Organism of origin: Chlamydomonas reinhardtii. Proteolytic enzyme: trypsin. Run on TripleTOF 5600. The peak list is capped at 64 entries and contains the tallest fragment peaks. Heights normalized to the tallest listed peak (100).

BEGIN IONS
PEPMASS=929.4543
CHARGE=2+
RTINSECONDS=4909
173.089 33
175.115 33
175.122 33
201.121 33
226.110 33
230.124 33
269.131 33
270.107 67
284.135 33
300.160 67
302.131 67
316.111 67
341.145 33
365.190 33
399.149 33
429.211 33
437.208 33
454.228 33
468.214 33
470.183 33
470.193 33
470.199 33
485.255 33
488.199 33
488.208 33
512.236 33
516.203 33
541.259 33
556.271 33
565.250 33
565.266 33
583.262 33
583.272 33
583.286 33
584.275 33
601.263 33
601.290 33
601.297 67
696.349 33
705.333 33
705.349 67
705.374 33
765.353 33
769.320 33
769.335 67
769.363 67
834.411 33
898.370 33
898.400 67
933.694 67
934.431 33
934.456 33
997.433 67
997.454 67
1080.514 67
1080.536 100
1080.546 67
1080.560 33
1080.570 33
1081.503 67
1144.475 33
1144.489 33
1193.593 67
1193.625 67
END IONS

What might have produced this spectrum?
TAEDALIFVEGM(+15.99)QFDR [firm]

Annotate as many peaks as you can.
302.131 b3, 316.111 int AED, 769.335 y6, 997.433 y8, 1193.593 y10-CH4SO, 173.089 b2, 175.122 y1, 399.149 b4-H2O, 437.208 y3, 470.193 b5-H2O, 488.199 b5, 565.266 y4, 583.272 b6-H2O, 601.290 b6, 696.349 b7-H2O, 898.370 y7, 1144.489 y9

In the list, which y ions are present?
y1, y3, y4, y6, y7, y8 and y9.